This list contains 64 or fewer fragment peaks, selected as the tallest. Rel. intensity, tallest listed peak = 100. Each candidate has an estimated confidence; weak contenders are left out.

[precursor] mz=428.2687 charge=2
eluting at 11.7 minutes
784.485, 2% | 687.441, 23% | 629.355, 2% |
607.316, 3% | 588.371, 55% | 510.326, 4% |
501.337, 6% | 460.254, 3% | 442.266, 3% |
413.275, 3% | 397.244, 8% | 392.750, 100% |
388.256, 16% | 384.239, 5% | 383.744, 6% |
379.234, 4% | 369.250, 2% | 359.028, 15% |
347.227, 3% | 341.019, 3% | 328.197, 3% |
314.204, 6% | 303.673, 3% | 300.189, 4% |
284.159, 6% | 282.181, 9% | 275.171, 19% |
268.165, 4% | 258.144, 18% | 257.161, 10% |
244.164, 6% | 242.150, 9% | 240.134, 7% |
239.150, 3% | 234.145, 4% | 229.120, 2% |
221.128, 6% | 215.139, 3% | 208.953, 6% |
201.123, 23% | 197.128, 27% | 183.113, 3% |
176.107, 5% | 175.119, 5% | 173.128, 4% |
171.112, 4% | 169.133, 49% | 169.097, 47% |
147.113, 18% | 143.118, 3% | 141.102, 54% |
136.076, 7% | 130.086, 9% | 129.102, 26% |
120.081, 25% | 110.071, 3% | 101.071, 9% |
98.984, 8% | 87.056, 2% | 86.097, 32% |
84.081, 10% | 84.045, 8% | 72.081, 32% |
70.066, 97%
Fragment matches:
ion	m/z
y1	147.113
y2	275.171
y3	388.256
y4	501.337
y5	588.371
y6	687.441
y7	784.485
y7^2+	392.750
b2	169.097
b3	268.165
y1-H2O	129.102
y1-NH3	130.086
y2-H2O	257.161
y2-NH3	258.144
y7-H2O^2+	383.744
y7-NH3^2+	384.239
a2	141.102
internal PV-CO	169.133
internal SI-CO	173.128
internal SI-H2O	183.113
internal PV	197.128
internal SI	201.123
internal IQ	242.150
internal PVS	284.159
internal PVSI	397.244
internal VSII	413.275
internal SIIQ	442.266
internal PVSII	510.326
imm P	70.066
imm V	72.081
imm Q-NH3	84.045
imm K-NH3	84.081
imm L/I	86.097
imm Q	101.071
Likeliest peptide: APVSIIQK (firm, 99%)
Mods: none | Molecular formula: C39H70N10O11 | Calculated monoisotopic mass: 854.5226 Da

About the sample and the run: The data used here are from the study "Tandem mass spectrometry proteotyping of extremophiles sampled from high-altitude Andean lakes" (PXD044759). Experimental condition: organism: unclassified Chromatiaceae bacterium; strain: isolate SS13; material: cells. Digestion protease: trypsin. MS/MS acquired on Q Exactive HF.